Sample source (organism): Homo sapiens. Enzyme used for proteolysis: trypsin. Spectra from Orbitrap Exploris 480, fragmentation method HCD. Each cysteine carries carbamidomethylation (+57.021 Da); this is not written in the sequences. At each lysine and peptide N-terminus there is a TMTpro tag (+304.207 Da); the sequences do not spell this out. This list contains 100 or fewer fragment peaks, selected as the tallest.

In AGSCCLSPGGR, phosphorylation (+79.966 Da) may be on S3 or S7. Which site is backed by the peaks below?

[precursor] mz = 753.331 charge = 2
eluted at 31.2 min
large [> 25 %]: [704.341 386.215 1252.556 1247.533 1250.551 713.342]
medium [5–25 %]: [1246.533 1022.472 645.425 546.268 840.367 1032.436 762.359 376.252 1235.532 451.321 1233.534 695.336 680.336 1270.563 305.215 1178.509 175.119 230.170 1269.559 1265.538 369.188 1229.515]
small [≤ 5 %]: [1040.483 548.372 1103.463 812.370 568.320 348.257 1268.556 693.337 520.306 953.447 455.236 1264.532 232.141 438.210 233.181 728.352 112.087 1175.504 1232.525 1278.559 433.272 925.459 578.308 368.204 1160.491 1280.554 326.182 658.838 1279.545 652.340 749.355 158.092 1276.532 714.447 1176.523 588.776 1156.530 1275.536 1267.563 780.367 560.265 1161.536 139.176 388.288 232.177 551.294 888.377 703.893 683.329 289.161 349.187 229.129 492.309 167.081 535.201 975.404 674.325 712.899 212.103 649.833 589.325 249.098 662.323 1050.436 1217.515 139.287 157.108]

A fit to b3 at 520.306, b4 at 680.336 and b5 at 840.367 is obtained with S7 and not with S3. Modification site S7, peptide AGSCCLS[Phospho]PGGR.

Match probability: 99%
Peak assignments:
m/z 112.087: imm(R-NH3)
m/z 157.108: y1-H2O
m/z 158.092: y1-NH3
m/z 175.119: y1
m/z 212.103: int(PGG)
m/z 232.141: y2
m/z 289.161: y3
m/z 305.215: intact tag
m/z 348.257: a1
m/z 368.204: y4-H2O
m/z 369.188: y4-NH3
m/z 376.252: b1
m/z 386.215: y4
m/z 433.272: b2
m/z 455.236: y5-H3PO4
m/z 492.309: a3
m/z 520.306: b3
m/z 535.201: y5-H2O
m/z 568.320: y6-H3PO4
m/z 652.340: a4
m/z 662.323: b4-H2O
m/z 680.336: b4
m/z 704.341: prec-H3PO4(2+)
m/z 728.352: y7-H3PO4
m/z 812.370: a5
m/z 840.367: b5
m/z 888.377: y8-H3PO4
m/z 925.459: a6
m/z 953.447: b6
m/z 1022.472: b7-H3PO4
m/z 1032.436: y10-H3PO4